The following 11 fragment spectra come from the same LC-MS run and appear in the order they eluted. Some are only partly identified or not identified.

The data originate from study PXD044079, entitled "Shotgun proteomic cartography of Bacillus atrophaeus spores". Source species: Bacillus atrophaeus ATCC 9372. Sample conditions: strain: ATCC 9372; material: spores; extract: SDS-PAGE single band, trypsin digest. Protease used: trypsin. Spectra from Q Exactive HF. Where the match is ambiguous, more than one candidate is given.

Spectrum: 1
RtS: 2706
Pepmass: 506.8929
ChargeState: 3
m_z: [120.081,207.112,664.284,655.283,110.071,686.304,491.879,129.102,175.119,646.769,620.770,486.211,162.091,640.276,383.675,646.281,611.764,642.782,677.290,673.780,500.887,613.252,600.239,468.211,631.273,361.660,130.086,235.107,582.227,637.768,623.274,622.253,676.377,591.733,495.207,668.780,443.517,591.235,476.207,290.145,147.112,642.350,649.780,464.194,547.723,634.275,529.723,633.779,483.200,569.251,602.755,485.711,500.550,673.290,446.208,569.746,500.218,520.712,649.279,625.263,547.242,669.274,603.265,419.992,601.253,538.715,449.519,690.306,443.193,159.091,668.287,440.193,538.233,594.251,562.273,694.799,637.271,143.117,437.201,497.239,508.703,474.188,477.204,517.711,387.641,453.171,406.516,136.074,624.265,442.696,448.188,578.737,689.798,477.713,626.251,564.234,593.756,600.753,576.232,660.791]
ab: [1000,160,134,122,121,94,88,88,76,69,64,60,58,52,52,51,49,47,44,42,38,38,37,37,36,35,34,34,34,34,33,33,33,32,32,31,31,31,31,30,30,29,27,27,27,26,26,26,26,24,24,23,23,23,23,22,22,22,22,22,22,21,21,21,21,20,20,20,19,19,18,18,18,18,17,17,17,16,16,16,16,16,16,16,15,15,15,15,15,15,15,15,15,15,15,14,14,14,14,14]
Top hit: FSFSDTHNRLEK with a calcium ion in place of two protons (+37.947 Da); the site is not settled
Assignment confidence: long shot, 25%
Neutral mass: 1517.657 Da
Peak identities:
mz,ion
110.071,immonium H
120.081,immonium F
129.102,y1-H2O
130.086,y1-NH3
147.112,y1
207.112,a2
235.107,b2
500.887,precursor-H2O³⁺
569.251,y9²⁺
613.252,b10-H2O²⁺
622.253,b10²⁺
633.779,y10-H2O²⁺
634.275,y10-NH3²⁺
642.350,y5-NH3
642.782,y10²⁺
677.290,y11-H2O²⁺
686.304,y11²⁺

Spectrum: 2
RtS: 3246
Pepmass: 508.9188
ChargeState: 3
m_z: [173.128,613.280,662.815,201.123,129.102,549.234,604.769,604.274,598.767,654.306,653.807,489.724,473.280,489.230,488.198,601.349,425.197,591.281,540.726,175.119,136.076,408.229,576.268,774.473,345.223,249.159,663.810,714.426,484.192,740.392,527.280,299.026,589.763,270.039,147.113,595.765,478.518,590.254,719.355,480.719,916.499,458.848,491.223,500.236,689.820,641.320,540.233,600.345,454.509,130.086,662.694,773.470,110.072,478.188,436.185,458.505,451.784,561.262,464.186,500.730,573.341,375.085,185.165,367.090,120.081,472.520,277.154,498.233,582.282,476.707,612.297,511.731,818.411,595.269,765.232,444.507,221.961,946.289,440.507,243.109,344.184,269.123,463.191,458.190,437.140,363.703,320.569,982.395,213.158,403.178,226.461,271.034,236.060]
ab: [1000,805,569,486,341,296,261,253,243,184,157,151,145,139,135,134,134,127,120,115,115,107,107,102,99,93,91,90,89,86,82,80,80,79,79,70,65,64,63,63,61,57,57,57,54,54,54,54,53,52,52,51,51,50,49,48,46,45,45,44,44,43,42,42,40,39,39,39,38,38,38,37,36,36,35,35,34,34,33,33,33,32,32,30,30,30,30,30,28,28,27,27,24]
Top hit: SLVPEKMEAQVQK with a calcium ion in place of two protons (+37.947 Da); the site is not settled
Assignment confidence: very likely, 90%
From protein: Deacylase (BATR1942_10265, A0ABM5LYL4)
Species: Bacillus atrophaeus
Neutral mass: 1523.735 Da
Peak identities:
mz,ion
129.102,y1-H2O
130.086,y1-NH3
147.113,y1
173.128,a2
185.165,internal-LV-CO
201.123,b2
213.158,internal-LV
367.090,internal-E[Cation:Ca]AQ
436.185,y7²⁺
476.707,b8²⁺
491.223,y8-H2O²⁺
500.236,y8²⁺
573.341,y5
604.274,y10-H2O²⁺
604.769,y10-NH3²⁺
613.280,y10²⁺
653.807,y11-H2O²⁺
654.306,y11-NH3²⁺
662.815,y11²⁺
689.820,b12²⁺
719.355,y12²⁺

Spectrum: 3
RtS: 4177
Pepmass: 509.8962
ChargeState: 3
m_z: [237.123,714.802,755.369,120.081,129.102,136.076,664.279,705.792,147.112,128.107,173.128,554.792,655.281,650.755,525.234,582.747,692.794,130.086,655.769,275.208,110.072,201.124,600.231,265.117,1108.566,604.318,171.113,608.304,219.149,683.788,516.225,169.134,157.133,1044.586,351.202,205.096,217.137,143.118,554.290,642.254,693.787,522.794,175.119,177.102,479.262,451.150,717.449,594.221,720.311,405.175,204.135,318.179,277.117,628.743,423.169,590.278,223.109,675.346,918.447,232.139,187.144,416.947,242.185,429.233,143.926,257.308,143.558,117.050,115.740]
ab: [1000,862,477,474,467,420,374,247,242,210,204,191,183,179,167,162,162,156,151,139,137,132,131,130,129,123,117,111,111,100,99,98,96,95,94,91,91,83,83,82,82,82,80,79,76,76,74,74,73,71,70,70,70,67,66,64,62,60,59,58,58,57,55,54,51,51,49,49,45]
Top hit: VTYDEAKEYMLK, carrying a calcium ion in place of two protons (+37.947 Da) at an undetermined site
Assignment confidence: very likely, 90%
From protein: Oligopeptidase F (BATR1942_03410, A0ABM5LV82)
Species: Bacillus atrophaeus
Neutral mass: 1526.667 Da
Peak identities:
mz,ion
129.102,y1-H2O
130.086,y1-NH3
136.076,immonium Y
147.112,y1
173.128,a2
201.124,b2
242.185,y2-H2O
423.169,b7²⁺
516.225,y8-H2O²⁺
525.234,y8²⁺
582.747,y9²⁺
655.769,y10-NH3²⁺
664.279,y10²⁺
705.792,y11-H2O²⁺
714.802,y11²⁺

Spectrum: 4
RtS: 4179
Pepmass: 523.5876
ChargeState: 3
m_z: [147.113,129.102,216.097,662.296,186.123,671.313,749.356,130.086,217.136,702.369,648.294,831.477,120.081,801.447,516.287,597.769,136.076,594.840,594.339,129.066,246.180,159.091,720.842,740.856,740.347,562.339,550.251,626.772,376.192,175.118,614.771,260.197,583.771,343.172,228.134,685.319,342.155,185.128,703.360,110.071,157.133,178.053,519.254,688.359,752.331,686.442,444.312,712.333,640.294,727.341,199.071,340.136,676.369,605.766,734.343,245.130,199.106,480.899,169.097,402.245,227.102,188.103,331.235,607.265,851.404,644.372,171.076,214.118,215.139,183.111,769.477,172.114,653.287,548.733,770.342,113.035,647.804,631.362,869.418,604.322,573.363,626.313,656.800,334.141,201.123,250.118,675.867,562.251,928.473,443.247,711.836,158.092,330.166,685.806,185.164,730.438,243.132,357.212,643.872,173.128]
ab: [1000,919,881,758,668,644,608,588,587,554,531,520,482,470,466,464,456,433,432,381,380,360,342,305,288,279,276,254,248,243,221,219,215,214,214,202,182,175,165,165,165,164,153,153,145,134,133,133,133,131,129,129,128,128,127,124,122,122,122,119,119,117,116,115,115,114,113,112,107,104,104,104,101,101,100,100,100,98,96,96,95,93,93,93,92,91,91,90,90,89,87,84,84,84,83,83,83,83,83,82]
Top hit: AGVIEGNVSTVEEVK with a calcium ion in place of two protons (+37.947 Da); the site is not settled
Assignment confidence: very likely, 90%
From protein: Large ribosomal subunit protein uL10 (rplJ, A0ABM5M3K1)
Species: Bacillus atrophaeus
Neutral mass: 1567.741 Da
Peak identities:
mz,ion
129.066,b2
129.102,y1-H2O
130.086,y1-NH3
147.113,y1
228.134,b3
246.180,y2
357.212,y3-H2O
480.899,y13³⁺
550.251,y10²⁺
605.766,y11-H2O²⁺
614.771,y11²⁺
671.313,y12²⁺
711.836,y13-H2O²⁺
712.333,y13-NH3²⁺
720.842,y13²⁺
740.347,y14-H2O²⁺
740.856,y14-H2O²⁺+i
749.356,y14²⁺
928.473,b10

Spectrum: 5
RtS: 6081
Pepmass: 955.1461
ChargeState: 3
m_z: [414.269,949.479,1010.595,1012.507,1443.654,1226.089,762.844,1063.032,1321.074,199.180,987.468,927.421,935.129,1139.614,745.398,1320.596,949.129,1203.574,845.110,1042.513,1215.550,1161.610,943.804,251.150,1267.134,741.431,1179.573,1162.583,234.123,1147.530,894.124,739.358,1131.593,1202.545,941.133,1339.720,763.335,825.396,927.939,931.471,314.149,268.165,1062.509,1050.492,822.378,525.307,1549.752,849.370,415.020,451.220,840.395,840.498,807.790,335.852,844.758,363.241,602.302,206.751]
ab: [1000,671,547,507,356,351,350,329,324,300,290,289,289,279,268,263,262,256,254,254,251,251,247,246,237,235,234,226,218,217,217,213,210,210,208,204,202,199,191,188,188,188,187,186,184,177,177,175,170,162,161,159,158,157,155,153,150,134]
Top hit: SPFGGGVHTPELHADSLEGLVAQQPGLK plus a sodium ion in place of a proton (+21.982 Da), site not determined
Assignment confidence: toss-up, 40%
Neutral mass: 2862.416 Da
Peak identities:
mz,ion
268.165,internal-PGL
314.149,b3-H2O
414.269,y4
525.307,y5-NH3
602.302,b7
739.358,b8
741.431,y7
822.378,b9-H2O
840.395,b9
840.498,y8
844.758,y25³⁺
927.421,b18²⁺
949.129,precursor-H2O³⁺
949.479,precursor-NH3³⁺
1010.595,y10
1012.507,y19²⁺
1063.032,y20²⁺
1131.593,y21²⁺
1161.610,y11
1179.573,b12

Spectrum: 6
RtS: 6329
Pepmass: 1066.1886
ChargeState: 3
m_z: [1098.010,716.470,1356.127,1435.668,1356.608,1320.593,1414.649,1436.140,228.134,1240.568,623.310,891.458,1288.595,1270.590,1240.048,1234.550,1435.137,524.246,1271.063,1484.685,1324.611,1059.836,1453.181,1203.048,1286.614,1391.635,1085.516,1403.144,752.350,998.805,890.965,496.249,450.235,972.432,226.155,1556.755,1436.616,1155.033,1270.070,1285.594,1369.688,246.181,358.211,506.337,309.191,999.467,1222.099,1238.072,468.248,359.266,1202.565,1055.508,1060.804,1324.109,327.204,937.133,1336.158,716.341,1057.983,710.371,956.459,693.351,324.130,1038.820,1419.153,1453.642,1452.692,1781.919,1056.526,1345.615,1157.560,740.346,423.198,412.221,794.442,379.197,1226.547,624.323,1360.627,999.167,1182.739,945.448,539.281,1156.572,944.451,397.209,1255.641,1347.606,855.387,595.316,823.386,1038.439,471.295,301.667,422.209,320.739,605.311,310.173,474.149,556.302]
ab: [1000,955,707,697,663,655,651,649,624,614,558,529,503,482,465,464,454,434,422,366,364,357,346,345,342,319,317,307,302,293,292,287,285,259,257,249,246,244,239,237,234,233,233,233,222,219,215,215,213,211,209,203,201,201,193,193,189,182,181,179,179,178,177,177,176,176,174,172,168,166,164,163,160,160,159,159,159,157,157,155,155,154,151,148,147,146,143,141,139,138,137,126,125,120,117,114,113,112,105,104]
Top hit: TVEGHVEGYIAEEPKGENGFGYDPIFIVK selected as M+2
Assignment confidence: likely, 65%
Lower-ranked matches: TVEGHVEGYIAEEPKGEN[Deamidated]GFGYDPIFIVK selected as M+1 [long shot, 25%]
Either deamidation, or the instrument picked a heavier isotope.
From protein: dITP/XTP pyrophosphatase (BATR1942_11945, A0ABM5LZL1)
Species: Bacillus atrophaeus
Neutral mass: 3195.544 Da (M+2 peak)
Peak identities (first sequence):
mz,ion
246.181,y2
324.130,internal-EGH
358.211,internal-PIF
359.266,y3
423.198,internal-VEGH
471.295,internal-PIFI
496.249,a5
506.337,y4
524.246,b5
595.316,a6
605.311,b6-H2O
623.310,b6
716.470,y6
752.350,b7
890.965,y16²⁺
972.432,b9
1055.508,y19²⁺
1059.836,precursor-NH3³⁺
1085.516,b10
1156.572,b11
1222.099,y22²⁺
1240.048,b23²⁺
1255.641,y11
1285.594,b12
1286.614,y23²⁺
1288.595,b24²⁺
1336.158,y24²⁺
1369.688,y12
1414.649,b13

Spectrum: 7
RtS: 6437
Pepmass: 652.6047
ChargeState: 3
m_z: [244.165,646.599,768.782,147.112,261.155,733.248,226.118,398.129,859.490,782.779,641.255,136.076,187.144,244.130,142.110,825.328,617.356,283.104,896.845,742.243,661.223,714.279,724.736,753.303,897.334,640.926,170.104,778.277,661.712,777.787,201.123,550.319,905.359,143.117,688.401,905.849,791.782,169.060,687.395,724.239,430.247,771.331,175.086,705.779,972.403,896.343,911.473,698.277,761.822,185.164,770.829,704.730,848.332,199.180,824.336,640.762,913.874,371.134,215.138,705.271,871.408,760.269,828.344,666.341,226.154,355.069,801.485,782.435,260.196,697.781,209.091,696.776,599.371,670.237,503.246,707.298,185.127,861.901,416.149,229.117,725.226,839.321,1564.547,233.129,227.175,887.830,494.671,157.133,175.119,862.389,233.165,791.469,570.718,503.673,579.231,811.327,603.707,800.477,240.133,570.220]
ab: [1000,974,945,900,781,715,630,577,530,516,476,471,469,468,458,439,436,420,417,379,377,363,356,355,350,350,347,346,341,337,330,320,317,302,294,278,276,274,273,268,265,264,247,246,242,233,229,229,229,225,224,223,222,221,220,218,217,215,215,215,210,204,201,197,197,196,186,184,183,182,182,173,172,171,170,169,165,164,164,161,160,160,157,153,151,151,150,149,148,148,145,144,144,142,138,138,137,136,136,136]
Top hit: EGNDLFYEMSDSGVINK + a calcium ion in place of two protons (+37.947 Da) (site open)
Assignment confidence: toss-up, 40%
Neutral mass: 1954.792 Da
Peak identities:
mz,ion
136.076,immonium Y
147.112,y1
169.060,b2-H2O
244.130,y2-NH3
261.155,y2
283.104,b3-H2O
398.129,b4-H2O
416.149,b4
617.356,y6
640.762,y11²⁺
646.599,precursor-H2O³⁺
705.779,y12-NH3²⁺
714.279,y12²⁺
761.822,y13-H2O²⁺
770.829,y13²⁺
771.331,y13²⁺+i
828.344,y14²⁺
905.359,y16-NH3²⁺
913.874,y16²⁺
1564.547,b14-H2O

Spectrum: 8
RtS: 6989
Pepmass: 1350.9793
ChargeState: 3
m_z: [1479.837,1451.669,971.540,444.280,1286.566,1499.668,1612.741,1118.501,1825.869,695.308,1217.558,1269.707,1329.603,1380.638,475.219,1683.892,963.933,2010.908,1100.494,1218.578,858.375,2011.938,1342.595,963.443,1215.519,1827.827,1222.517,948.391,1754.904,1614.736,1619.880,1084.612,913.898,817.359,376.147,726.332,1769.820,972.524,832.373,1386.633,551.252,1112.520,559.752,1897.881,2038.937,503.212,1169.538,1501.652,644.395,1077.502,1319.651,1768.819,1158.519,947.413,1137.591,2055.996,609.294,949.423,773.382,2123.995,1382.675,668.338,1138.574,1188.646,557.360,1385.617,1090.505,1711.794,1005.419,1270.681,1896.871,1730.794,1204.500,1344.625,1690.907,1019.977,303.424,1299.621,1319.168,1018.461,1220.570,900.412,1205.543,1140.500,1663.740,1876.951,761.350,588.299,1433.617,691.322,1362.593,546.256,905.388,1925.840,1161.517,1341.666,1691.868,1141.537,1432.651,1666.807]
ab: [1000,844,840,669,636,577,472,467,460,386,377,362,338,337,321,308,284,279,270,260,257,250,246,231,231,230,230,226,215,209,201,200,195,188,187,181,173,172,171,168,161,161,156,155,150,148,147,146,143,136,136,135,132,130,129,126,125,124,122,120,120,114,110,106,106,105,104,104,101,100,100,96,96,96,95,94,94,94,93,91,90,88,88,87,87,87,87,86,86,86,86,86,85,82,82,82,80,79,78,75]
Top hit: HGDQIHEMGIVYAPDYVINAGGVINVADELYGYNADR selected as M+2
Assignment confidence: near certain, 99%
Mods: none
Bond coverage: 25 of 36
From protein: Leucine dehydrogenase (BATR1942_10345, A0ABM5LYN3)
Species: Bacillus atrophaeus
Neutral mass: 4049.916 Da (M+2 peak)
Peak identities:
mz,ion
376.147,internal-PDY
475.219,y4
503.212,b9²⁺
551.252,b5
559.752,b10²⁺
588.299,internal-PDYVI
609.294,b11²⁺
695.308,y6
726.332,b13²⁺
817.359,b7
832.373,b15²⁺
858.375,y7
905.388,b16-NH3²⁺
913.898,b16²⁺
948.391,b8
963.443,b17²⁺
1005.419,b9
1019.977,b18²⁺
1090.505,a10
1100.494,y9
1112.520,b20²⁺
1118.501,b10
1169.538,b22²⁺
1215.519,y10
1217.558,b11
1286.566,y11
1299.621,y24²⁺
1344.625,precursor-NH3³⁺
1362.593,b12-H2O
1380.638,b12
1385.617,y12
1451.669,b13
1499.668,y13
1612.741,y14
1663.740,b15
1711.794,y15
1768.819,y16
1769.820,y16+i
1825.869,y17
1896.871,y18
1897.881,a17
1925.840,b17
2010.908,y19
2038.937,b18
2123.995,y20

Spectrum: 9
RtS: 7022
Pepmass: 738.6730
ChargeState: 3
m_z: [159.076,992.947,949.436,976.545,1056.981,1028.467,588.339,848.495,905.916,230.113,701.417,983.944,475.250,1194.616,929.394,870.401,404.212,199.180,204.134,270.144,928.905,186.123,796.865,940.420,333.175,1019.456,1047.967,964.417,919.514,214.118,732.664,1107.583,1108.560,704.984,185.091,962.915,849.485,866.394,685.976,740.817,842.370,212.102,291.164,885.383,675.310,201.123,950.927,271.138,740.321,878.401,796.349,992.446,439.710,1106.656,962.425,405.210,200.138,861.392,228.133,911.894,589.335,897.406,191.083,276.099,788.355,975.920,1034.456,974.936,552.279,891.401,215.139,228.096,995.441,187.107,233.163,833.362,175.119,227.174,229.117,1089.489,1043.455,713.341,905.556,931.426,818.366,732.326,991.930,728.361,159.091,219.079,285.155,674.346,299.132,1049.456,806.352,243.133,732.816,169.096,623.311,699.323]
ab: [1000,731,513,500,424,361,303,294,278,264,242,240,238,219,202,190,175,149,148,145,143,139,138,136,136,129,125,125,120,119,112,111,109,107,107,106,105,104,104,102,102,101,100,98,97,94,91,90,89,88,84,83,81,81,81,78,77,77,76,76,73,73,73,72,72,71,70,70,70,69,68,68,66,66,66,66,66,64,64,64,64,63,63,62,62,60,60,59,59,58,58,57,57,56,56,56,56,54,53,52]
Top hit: TGASSAFLGYLIEGGEAFNSGK with a calcium ion in place of two protons (+37.947 Da) (unlocalised)
Assignment confidence: very likely, 90%
From protein: Dipeptide ABC transporter (Dipeptide-binding lipoprotein) (BATR1942_04165, A0ABM5LVM4)
Species: Bacillus atrophaeus
Neutral mass: 2212.997 Da
Peak identities:
mz,ion
159.076,b2
186.123,y2-H2O
187.107,y2-NH3
199.180,internal-LI-CO
204.134,y2
212.102,b3-H2O
227.174,internal-LI
230.113,b3
291.164,y3
299.132,b4-H2O
405.210,y4
552.279,y5
623.311,y6
685.976,y20³⁺
704.984,y21³⁺
732.664,precursor-H2O³⁺
740.321,y14²⁺
740.817,y14²⁺+i
788.355,y15-NH3²⁺
796.865,y15²⁺
861.392,y16-H2O²⁺
866.394,y9
870.401,y16²⁺
897.406,y17-NH3²⁺
905.916,y17²⁺
940.420,y18-H2O²⁺
949.436,y18²⁺
983.944,y19-H2O²⁺
992.947,y19²⁺
1019.456,y20-H2O²⁺
1028.467,y20²⁺
1047.967,y21-H2O²⁺
1056.981,y21²⁺

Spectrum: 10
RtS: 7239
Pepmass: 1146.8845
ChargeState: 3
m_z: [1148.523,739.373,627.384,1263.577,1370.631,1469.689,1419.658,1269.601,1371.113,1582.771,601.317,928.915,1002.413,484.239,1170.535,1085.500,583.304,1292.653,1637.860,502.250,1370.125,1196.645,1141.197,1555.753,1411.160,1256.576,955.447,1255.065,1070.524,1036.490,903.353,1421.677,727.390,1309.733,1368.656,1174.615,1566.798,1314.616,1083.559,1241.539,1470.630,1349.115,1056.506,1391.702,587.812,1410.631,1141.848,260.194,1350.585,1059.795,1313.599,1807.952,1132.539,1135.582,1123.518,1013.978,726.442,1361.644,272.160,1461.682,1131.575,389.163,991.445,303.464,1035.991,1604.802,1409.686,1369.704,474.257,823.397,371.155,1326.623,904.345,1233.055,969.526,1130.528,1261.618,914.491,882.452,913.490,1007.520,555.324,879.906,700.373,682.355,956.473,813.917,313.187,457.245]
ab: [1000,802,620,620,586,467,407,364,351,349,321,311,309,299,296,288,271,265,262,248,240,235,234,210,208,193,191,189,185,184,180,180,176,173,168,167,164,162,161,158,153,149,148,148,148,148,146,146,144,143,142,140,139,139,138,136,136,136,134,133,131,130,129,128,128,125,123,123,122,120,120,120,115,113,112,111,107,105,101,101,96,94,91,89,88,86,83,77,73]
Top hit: TETGLVVNVPFFVNEGDTLVVNTTDGSYVSRA with a calcium ion in place of two protons (+37.947 Da) (unlocalised)
Assignment confidence: toss-up, 40%
Neutral mass: 3437.632 Da
Peak identities:
mz,ion
272.160,internal-TGL
313.187,internal-VVN
371.155,b4-H2O
389.163,b4
474.257,a5
484.239,b5-H2O
502.250,b5
583.304,b6-H2O
601.317,b6
682.355,y6
739.373,y7
913.490,b9
914.491,b9+i
955.447,y9
1056.506,y10
1141.197,precursor-NH3³⁺
1170.535,y11
1255.065,y23-NH3²⁺
1263.577,y23²⁺
1269.601,y12
1368.656,y13
1370.125,y25²⁺
1370.631,y25²⁺+i
1411.160,y26-NH3²⁺
1419.658,y26²⁺
1604.802,y30²⁺

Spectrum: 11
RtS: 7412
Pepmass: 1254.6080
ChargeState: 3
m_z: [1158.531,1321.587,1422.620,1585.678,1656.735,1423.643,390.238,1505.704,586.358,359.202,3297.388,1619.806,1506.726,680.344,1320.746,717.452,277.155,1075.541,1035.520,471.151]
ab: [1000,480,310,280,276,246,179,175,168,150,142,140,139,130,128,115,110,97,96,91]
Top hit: YLLLTIYLDYVTFDEEIAYTYPYSMASYSPR selected as M+1
Assignment confidence: very likely, 90%
Mods: none
Bond coverage: 10 of 30
From protein: Spore coat protein GerQ (BATR1942_16855, A0ABM5M289)
Species: Bacillus atrophaeus
Neutral mass: 3760.802 Da (M+1 peak)
Peak identities:
mz,ion
277.155,b2
359.202,y3
390.238,b3
586.358,b5-H2O
680.344,y6
717.452,b6
1158.531,y10
1321.587,y11
1422.620,y12
1585.678,y13
1656.735,y14